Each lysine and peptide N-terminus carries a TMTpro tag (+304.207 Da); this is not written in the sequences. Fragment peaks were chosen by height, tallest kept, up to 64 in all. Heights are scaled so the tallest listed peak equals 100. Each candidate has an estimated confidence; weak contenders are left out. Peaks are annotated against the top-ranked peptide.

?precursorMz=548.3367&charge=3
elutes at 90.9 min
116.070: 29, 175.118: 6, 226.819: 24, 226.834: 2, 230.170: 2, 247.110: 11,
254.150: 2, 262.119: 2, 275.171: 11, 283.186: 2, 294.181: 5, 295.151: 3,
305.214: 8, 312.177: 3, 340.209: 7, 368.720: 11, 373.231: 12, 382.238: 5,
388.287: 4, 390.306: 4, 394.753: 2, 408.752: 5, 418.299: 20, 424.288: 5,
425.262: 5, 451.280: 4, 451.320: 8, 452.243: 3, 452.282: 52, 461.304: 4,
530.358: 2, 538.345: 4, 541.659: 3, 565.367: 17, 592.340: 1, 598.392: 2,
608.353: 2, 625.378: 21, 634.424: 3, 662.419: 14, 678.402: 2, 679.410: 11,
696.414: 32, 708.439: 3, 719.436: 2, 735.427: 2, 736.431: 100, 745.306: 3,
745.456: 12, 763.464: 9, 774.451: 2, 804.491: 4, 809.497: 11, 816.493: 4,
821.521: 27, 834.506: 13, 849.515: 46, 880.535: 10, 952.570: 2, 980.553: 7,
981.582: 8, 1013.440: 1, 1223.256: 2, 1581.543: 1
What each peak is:
| m/z | ion |
|---|---|
| 175.118 | y(1) +R |
| 312.177 | y(2) +H |
| 425.262 | y(3) +L |
| 538.345 | y(4) +I |
| 625.378 | y(5) +S |
| 696.414 | y(6) +A |
| 809.497 | y(7) +I |
| 880.535 | y(8) +A |
| 981.582 | y(9) +T |
| 452.282 | b(1) +F |
| 662.419 | b(3) +PI |
| 763.464 | b(4) +T |
| 834.506 | b(5) +A |
| 295.151 | y(2)-NH3 |
| 608.353 | y(5)-NH3 |
| 678.402 | y(6)-H2O |
| 745.456 | b(4)-H2O |
| 816.493 | b(5)-H2O |
| 424.288 | a(1) |
| 634.424 | a(3) |
| 305.214 | whole tag |
Candidate sequences:
* FPITAIASILHR [99%]
PTMs: only the fixed ones; Chemical formula: C71[13C]7H128N18[15N]2O18; Calculated mass: 1641.9891 Da; Mass error: -0.5 ppm; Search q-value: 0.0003; Precursor neutral mass: 1641.988 Da; Order not fixed by the main ion series: P2-I3

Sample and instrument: Proteins were cut into peptides with trypsin. Which instrument? Orbitrap Fusion Lumos.